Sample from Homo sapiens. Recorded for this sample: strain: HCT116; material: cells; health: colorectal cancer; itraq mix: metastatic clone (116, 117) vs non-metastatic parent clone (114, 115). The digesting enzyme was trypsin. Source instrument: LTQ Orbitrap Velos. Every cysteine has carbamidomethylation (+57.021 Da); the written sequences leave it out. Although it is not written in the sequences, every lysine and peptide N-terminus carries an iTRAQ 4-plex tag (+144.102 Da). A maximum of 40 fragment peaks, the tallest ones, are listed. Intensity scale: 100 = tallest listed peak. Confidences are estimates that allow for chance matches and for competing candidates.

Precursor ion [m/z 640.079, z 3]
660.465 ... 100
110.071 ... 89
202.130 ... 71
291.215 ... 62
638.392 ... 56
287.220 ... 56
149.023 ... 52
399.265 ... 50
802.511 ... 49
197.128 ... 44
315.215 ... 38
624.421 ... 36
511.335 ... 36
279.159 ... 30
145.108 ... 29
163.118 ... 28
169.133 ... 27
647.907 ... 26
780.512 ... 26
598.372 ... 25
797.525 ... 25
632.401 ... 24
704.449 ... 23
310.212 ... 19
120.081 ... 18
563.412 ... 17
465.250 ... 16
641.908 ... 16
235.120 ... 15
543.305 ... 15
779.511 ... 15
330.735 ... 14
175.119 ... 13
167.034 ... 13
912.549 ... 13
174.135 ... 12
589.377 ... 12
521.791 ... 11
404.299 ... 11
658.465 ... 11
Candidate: GIPVLVGLLDHPKK
Chance of being right: 99%
Formula: C82[13C]9H156N21[15N]3O20 | Share of listed intensity explained: 74% | Cleavages seen: 11 of 13 | From protein: Catenin delta-1 (CTNND1, O60716) | Location: 409-422 | Protein's organism: Homo sapiens | Order not shown by the fragments: P3-V4
Assigned peaks:
m/z 110.071: imm H
m/z 145.108: intact tag
m/z 169.133: internal PV-CO
m/z 174.135: a1
m/z 197.128: internal PV
m/z 202.130: b1
m/z 235.120: internal HP
m/z 287.220: a2
m/z 291.215: y1
m/z 310.212: internal IPV
m/z 315.215: b2
m/z 330.735: y3(2+)
m/z 399.265: y4(2+)
m/z 511.335: b4
m/z 563.412: y2
m/z 598.372: y8(2+)
m/z 624.421: b5
m/z 647.907: y9(2+)
m/z 660.465: y3
m/z 704.449: y10(2+)
m/z 779.511: y4-H2O
m/z 780.512: b7
m/z 797.525: y4
m/z 802.511: y12(2+)
m/z 912.549: y5